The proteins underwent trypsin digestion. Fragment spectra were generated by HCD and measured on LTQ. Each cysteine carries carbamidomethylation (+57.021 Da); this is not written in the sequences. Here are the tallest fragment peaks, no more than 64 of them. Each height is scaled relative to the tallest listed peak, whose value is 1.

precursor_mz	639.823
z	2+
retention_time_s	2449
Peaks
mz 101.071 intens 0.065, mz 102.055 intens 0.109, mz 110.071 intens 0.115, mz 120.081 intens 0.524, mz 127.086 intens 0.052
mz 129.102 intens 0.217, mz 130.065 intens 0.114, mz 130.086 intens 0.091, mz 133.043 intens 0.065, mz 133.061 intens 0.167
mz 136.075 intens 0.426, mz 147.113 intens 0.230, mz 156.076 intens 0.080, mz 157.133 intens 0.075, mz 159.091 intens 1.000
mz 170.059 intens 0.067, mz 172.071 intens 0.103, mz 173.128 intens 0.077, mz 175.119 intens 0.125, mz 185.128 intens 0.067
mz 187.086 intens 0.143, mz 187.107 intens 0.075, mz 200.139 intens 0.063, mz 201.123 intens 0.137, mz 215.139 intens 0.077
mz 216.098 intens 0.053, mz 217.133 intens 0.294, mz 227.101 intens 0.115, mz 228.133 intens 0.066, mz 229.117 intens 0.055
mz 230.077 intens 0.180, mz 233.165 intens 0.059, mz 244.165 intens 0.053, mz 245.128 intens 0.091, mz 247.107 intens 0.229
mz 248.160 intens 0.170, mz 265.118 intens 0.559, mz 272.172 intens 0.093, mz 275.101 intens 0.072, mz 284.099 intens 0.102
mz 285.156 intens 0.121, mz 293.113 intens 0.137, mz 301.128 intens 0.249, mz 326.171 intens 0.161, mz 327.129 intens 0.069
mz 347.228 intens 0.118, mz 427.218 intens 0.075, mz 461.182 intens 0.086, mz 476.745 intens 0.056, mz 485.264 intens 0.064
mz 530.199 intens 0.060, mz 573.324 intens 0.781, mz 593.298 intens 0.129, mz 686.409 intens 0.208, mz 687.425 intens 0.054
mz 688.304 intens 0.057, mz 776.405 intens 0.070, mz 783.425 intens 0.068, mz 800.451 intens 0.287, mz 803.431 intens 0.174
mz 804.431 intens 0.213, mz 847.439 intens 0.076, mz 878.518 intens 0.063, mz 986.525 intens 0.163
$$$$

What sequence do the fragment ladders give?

Precursor (2+) at m/z 639.823: neutral mass 1277.631 Da.

Start at 19.018 (water plus a proton) and follow the y series from the C-terminus:
y1 147.113: +128.095 = K
y2 248.160: +101.047 = T
y3 347.228: +99.068 = V
y5 573.324: +226.096 = a gap that may be E + P (this step gives no order)
y6 686.409: +113.085 = L/I
y7 800.451: +114.042 = N
y8 986.525: +186.074 = W
Gap between the last y ion and the whole peptide (MH+): 292.11 = a gap that may be E + Y (this step gives no order)

Putting the steps together: <292.11>WNL<226.096>VTK. This is not a full sequence. L stands for leucine or isoleucine, which have the same mass.

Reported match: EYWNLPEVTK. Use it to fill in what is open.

292.11: EY, 292.106 by calculation
226.096: PE, 226.095 by calculation
Its calculated mass is 1277.629 Da, and the precursor gives 1277.631.

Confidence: 99%
Fragment ions: 102.055 = a1 | 129.102 = y1-H2O | 130.086 = y1-NH3 | 136.075 = Y immonium | 147.113 = y1 | 159.091 = W immonium | 173.128 = internal VT-CO | 200.139 = internal NL-CO | 201.123 = internal VT | 227.101 = internal PE | 228.133 = internal NL | 229.117 = internal EV | 248.160 = y2 | 265.118 = a2 | 275.101 = b2-H2O | 293.113 = b2 | 301.128 = internal WN | 326.171 = internal PEV | 347.228 = y3 | 427.218 = internal PEVT | 461.182 = b3-H2O | 573.324 = y5 | 686.409 = y6 | 688.304 = b5-H2O | 783.425 = y7-NH3 | 800.451 = y7 | 986.525 = y8